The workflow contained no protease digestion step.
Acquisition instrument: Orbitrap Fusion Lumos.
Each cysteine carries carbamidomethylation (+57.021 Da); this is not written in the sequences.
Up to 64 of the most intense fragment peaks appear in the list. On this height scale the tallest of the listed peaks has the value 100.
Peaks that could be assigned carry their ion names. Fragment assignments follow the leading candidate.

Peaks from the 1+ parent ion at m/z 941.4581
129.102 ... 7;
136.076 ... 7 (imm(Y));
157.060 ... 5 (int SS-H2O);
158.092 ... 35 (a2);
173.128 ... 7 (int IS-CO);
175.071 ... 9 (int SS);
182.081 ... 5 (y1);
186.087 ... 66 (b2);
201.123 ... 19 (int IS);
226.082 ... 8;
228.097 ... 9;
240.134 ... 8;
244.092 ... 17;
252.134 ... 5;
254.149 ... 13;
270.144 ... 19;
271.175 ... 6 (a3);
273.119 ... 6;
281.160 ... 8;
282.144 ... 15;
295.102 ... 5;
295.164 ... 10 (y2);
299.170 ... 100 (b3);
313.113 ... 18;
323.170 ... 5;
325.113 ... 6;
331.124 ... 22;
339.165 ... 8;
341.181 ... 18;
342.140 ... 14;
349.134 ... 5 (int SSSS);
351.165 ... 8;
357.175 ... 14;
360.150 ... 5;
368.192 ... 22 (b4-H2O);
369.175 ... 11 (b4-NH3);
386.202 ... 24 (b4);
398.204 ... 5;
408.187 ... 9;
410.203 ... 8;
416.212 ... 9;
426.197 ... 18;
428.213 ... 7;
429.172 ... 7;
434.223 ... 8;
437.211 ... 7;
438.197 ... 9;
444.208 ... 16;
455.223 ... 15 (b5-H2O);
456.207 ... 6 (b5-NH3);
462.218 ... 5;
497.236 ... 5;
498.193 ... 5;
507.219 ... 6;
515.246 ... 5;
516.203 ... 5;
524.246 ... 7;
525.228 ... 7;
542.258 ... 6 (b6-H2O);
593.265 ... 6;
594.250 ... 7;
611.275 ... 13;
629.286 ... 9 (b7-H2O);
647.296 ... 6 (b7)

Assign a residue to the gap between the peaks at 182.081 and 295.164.
The match is leucine or isoleucine (L/I): gap 113.083, residue mass 113.084.

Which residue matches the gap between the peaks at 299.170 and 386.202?
Difference 87.032, in line with serine (S) (residue mass 87.032).

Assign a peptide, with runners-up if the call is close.
NAISSSSLY (very high, 99%)

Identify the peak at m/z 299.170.
m/z 299.170 is b3: the first 3 residues (NAI), charge 1+.